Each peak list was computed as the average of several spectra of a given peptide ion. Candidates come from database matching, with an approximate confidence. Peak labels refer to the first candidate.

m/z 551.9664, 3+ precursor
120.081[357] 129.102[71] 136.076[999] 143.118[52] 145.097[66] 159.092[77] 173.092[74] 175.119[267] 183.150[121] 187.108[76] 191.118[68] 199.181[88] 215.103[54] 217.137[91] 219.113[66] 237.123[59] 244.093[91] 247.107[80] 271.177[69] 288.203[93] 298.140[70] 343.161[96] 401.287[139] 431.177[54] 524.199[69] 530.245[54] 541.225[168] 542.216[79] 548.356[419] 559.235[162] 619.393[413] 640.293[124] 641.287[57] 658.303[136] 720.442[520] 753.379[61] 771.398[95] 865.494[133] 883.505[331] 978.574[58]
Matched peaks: y1 = 175.119 | y2 = 288.203 | y3 = 401.287 | y4 = 548.356 | y5 = 619.393 | y6 = 720.442 | y7 = 883.505 | b2 = 244.093 | b3 = 343.161 | b5 = 559.235 | b6 = 658.303 | y2-NH3 = 271.177 | y7-H2O = 865.494 | y8-H2O = 978.574 | b5-H2O = 541.225 | b6-H2O = 640.293 | b7-H2O = 753.379 | internal TA-CO = 145.097 | internal TA = 173.092 | internal DV-CO = 187.108 | internal AF-CO = 191.118 | internal DV = 215.103 | internal AF = 219.113 | internal DVTD = 431.177 | immonium F = 120.081 | immonium Y = 136.076 | b6-H2O 13C = 641.287
Peptide: QDVTDVLYTAFILR, probability 99%
Modified residues: none | Molecular formula: C76H120N18O23 | Matched intensity: 84% | Bond coverage: 11 of 13 | Protein match: Flagellar protein FliL (fliL, P0ABX8) | Location: 141-154 | Order not shown by the fragments: Q1-D2, T4-D5

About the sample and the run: Sample organism: Escherichia coli. The fragmentation method was HCD.